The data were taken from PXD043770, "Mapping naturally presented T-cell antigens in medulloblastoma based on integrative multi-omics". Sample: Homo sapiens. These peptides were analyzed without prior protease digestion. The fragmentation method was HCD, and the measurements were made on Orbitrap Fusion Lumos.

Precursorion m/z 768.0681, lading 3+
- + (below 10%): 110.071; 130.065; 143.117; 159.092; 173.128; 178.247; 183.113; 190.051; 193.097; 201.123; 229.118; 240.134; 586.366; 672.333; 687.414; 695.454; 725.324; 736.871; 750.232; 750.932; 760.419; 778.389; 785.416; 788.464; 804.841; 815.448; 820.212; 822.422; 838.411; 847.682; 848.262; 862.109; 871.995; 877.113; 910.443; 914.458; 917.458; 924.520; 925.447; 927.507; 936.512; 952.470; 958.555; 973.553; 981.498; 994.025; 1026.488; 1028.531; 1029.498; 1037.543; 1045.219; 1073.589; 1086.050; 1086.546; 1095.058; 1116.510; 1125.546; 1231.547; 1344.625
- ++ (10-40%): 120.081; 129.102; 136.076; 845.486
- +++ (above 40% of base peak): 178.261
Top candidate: LDSDELERTGIDLGTTGRLQL
Confidence: 0.99
Modifications: none | Bond coverage: 15 of 20 | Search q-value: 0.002 | Species: Homo sapiens | Observed mass: 2301.182 Da
Explained peaks: 201.123 -> a2 | 229.118 -> b2 | 586.366 -> y5 | 687.414 -> y6 | 750.932 -> y14++ | 788.464 -> y7 | 815.448 -> y15++ | 845.486 -> y8 | 871.995 -> y16++ | 927.507 -> y17-H2O++ | 936.512 -> y17++ | 994.025 -> y18++ | 1028.531 -> y19-H2O++ | 1037.543 -> y19++ | 1073.589 -> y10 | 1086.050 -> b20++ | 1086.546 -> y20-NH3++ | 1095.058 -> y20++ | 1116.510 -> b10 | 1344.625 -> b12